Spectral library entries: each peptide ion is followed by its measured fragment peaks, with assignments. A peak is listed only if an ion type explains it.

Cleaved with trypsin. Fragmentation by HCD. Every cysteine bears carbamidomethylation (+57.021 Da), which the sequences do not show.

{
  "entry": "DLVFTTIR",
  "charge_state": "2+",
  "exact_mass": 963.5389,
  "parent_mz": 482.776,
  "m_z": [72.081,74.061,86.097,88.040,112.087,120.081,158.092,175.119,187.145,201.123,215.139,219.149,229.118,247.144,271.176,288.202,328.186,389.249,473.276,490.299,619.353,620.338,637.366,736.438],
  "ab": [50,4,79,2,3,44,5,24,5,100,4,6,42,4,7,2,2,6,3,17,4,3,38,16],
  "assignment": ["imm(V)","imm(T)","imm(L/I)","a(1)","imm(R-NH3)","imm(F)","y(1)-NH3","y(1)","internal-TI-CO","a(2)","internal-TI","internal-VF-CO","b(2)","internal-VF","y(2)-NH3","y(2)","b(3)","y(3)","y(4)-NH3","y(4)","y(5)-H2O","y(5)-NH3","y(5)","y(6)"]
}
Certainty: very high, 99%

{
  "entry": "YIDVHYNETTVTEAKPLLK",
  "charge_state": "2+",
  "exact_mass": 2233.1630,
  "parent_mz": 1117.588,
  "m_z": [249.159,260.197,277.153,324.228,339.238,352.162,373.282,392.180,452.322,463.252,470.332,491.254,514.240,544.217,600.315,628.307,763.375,791.377,1034.460],
  "ab": [89,79,55,49,13,41,25,100,31,14,93,12,12,24,39,30,22,13,14],
  "assignment": ["a(2)","y(2)","b(2)","internal-PLL","internal-KPL","internal-DVH","y(3)","b(3)","y(4)-H2O","a(4)","y(4)","b(4)","internal-VHYN","internal-HYNE","a(5)","b(5)","a(6)","b(6)","b(8)"]
}
Certainty: very high, 99%

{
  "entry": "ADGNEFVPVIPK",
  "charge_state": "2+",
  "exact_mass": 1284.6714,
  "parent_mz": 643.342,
  "m_z": [101.108,102.055,120.081,129.102,130.086,147.113,159.076,187.071,216.098,226.082,226.155,244.093,244.165,287.098,296.196,301.113,310.212,341.109,344.197,357.250,391.160,409.280,470.154,487.178,553.371,652.439],
  "ab": [5,10,34,31,11,26,14,18,3,6,16,11,100,4,8,7,22,6,3,11,3,4,3,3,19,4],
  "assignment": ["imm(K)","imm(E)","imm(F)","y(1)-H2O","y(1)-NH3","y(1)","a(2)","b(2)","a(3)","b(3)-H2O","y(2)-H2O","b(3)","y(2)","internal-DGN","internal-VPV","internal-GNE","internal-PVI","b(4)-NH3","internal-FVP","y(3)","internal-NEF","internal-VPVI","b(5)-NH3","b(5)","y(5)","y(6)"]
}
Certainty: very high, 99%